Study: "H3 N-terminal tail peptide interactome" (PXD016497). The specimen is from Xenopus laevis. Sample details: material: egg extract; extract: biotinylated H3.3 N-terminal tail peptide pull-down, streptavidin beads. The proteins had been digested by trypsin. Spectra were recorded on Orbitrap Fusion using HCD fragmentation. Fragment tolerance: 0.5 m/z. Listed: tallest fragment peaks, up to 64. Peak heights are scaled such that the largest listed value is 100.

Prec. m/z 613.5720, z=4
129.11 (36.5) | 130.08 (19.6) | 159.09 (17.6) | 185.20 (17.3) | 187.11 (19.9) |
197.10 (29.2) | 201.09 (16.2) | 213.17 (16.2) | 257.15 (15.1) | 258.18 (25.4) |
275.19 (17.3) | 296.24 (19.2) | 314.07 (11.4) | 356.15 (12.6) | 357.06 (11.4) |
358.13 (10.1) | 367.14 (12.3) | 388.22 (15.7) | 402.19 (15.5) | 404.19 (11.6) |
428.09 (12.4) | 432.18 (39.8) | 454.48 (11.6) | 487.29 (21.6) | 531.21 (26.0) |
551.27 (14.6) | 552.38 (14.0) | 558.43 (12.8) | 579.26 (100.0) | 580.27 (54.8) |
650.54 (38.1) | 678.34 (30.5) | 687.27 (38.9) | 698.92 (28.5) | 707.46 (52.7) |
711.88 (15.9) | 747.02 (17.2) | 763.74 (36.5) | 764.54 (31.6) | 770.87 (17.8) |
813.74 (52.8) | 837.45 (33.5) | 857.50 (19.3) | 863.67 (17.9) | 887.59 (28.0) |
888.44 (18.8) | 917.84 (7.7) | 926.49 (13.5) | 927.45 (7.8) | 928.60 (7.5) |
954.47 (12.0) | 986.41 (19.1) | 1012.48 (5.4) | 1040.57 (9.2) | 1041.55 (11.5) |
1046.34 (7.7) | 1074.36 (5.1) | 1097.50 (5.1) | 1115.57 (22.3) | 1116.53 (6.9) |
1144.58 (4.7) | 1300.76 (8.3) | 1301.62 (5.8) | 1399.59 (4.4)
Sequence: RGFAFVTFEDHDSVDKIVIQK
Assignment confidence: 0.99
Calculated mass: 2450.2594 Da
Precursor mass error: -0.2 ppm
Matched intensity: 40%
Backbone bonds with an ion: 13 of 20
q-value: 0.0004
Fragment annotation:
a1 or y1-H2O: 129.11
b2-NH3: 197.10
y2-H2O: 257.15
y2-NH3: 258.18
y2: 275.19
y3: 388.22
a4: 404.19
y11+++: 428.09
b4: 432.18
y4: 487.29
a5: 551.27
y14+++: 558.43
b5: 579.26
b6: 678.34
y12++: 698.92
b12++: 711.88
y13++: 763.74
y15++: 887.59
b8 or b16++: 926.49
y9-NH3: 1012.48
y18++: 1046.34
y10: 1144.58